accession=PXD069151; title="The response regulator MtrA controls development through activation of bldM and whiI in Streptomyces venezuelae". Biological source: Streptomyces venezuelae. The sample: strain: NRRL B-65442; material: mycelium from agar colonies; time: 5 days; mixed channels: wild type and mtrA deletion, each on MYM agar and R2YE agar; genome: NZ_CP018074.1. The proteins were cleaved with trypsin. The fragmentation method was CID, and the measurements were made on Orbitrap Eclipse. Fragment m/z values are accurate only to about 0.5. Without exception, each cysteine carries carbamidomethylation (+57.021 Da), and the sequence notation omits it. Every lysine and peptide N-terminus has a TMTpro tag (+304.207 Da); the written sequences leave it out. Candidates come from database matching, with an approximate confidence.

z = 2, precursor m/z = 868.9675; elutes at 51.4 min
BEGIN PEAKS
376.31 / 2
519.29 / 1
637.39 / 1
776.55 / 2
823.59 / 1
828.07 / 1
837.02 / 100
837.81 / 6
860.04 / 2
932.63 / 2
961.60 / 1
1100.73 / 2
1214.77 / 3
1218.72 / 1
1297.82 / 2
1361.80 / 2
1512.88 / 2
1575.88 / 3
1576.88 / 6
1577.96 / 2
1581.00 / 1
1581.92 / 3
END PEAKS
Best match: AM(ox)GGPAGVSAVSVSAR (confidence 0.90)
Modifications: oxidation on M2 | Chemical formula: C66[13C]7H126N20[15N]2O24S | Calculated monoisotopic mass: 1735.9212 Da | Error: -0.4 ppm | Matched intensity: 13% | Backbone bonds with an ion: 6 of 15 | Observed mass: 1735.920 Da | Residues whose order the peaks leave open: P5-A6, G7-V8, S9-V11, S12-R16
Identified fragments: {"376.31": "b(1)+", "519.29": "y(5)+", "637.39": "b(4)+", "776.55": "y(8)+", "860.04": "precursor-H2O++", "932.63": "y(10)+", "961.60": "b(8)+", "1100.73": "y(12)+", "1214.77": "y(14)+", "1218.72": "b(11)+", "1361.80": "y(15)+"}